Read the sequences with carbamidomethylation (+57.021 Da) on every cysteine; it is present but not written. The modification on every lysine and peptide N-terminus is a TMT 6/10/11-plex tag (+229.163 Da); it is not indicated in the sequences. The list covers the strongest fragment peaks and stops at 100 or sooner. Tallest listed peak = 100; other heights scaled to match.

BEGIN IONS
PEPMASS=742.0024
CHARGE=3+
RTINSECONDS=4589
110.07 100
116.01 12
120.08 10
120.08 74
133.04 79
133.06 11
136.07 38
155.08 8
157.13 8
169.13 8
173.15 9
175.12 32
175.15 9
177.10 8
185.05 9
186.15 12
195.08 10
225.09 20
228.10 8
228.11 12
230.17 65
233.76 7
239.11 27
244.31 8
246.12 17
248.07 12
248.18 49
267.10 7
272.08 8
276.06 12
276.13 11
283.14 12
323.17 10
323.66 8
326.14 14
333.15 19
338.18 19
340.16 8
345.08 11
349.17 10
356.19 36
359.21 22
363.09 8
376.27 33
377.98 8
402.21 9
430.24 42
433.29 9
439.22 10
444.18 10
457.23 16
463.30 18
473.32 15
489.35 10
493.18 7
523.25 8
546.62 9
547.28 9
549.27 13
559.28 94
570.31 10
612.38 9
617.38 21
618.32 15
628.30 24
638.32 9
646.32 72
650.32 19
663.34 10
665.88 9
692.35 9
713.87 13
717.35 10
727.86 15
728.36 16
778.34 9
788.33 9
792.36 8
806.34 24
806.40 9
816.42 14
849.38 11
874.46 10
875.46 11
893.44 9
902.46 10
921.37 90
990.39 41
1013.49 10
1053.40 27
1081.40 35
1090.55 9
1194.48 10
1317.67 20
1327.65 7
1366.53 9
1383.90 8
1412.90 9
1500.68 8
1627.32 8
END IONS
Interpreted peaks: 356.19: y3 | 457.23: y4 | 570.31: y5 | 902.46: y8 | 359.21: b1 | 430.24: b2 | 559.28: b3 | 646.32: b4 | 806.34: b5 | 921.37: b6 | 1081.40: b7 | 1194.48: b8 | 338.18: y3-H2O | 439.22: y4-H2O | 1013.49: y9-NH3 | 628.30: b4-H2O | 788.33: b5-H2O | 618.32: a4 | 778.34: a5 | 1053.40: a7 | 326.14: int(THS) | 333.15: int(QGF) | 345.08: int(SCD-H2O) | 363.09: int(SCD) | 110.07: imm(H) | 120.08: imm(F) | 133.04: imm(C(cam)) | 230.17: whole tag
Best candidate: EAESCDCLQGFQLTHSL
Confidence: confident
Modifications: only the fixed ones
Chemical formula: C90[13C]4H147N24[15N]O33S2
Theoretical neutral mass: 2223.0139 Da
Share of listed intensity explained: 51%
Observed mass: 2222.985 Da
Cleavage: one end was not made by the enzyme

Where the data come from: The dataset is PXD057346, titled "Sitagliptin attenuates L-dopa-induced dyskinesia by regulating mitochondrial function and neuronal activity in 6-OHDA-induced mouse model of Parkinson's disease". Sample origin: Mus musculus. Recorded for this sample: run type: fraction series; material: striatum; mixed conditions: vehicle + L-dopa and sitagliptin + L-dopa; fraction: fraction 05. The sample was digested using trypsin. Spectra were acquired by HCD fragmentation; the instrument was Orbitrap Exploris 240.